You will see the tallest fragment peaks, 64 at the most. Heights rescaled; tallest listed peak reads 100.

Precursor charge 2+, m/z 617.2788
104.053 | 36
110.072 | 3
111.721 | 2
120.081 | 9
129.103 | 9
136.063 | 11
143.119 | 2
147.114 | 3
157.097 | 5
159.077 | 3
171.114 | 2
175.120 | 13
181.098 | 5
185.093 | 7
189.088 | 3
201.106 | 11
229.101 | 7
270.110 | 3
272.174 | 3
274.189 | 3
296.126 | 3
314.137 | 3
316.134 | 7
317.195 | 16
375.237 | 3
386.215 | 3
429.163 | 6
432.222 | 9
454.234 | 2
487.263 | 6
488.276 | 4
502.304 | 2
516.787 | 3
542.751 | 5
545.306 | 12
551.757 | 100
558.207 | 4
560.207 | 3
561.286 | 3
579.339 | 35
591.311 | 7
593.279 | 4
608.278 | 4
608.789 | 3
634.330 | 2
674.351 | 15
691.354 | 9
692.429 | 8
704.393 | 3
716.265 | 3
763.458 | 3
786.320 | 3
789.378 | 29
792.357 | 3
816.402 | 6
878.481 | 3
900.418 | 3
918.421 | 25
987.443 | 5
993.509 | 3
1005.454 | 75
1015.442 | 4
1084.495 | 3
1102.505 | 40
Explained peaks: 104.053 = Imm-M, 157.097 = internal PS-CO, 175.120 = y1+, 185.093 = internal PS, 201.106 = a2+, 229.101 = b2+, 296.126 = internal PSE-H2O, 314.137 = internal PSE, 316.134 = b3+, 317.195 = y3+, 429.163 = internal PSEN[Deamidated], 432.222 = y4+, 542.751 = y10-H2O++, 545.306 = y5+, 551.757 = y10++, 558.207 = internal PSEN[Deamidated]E, 560.207 = b5+, 608.278 = precursor-H2O++, 674.351 = y6+, 789.378 = y7+, 900.418 = y8-H2O+, 918.421 = y8+, 987.443 = y9-H2O+, 1005.454 = y9+, 1084.495 = y10-H2O+, 1102.505 = y10+
Best match: MPSEN[Deamidated]ELDAAR - 0.99
Modifications: deamidation on N5
Matched intensity: 71%
Cleavages seen: 9 of 10
Protein match: NAD(P)H dehydrogenase (quinone) (C3Y92_00660, A0A4P6HL79)
Residues: 178-188

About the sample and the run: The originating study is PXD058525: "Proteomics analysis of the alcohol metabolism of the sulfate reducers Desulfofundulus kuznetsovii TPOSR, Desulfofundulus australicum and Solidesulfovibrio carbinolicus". The proteins were cleaved with trypsin. Spectra were recorded on Orbitrap Exploris 480 using HCD fragmentation.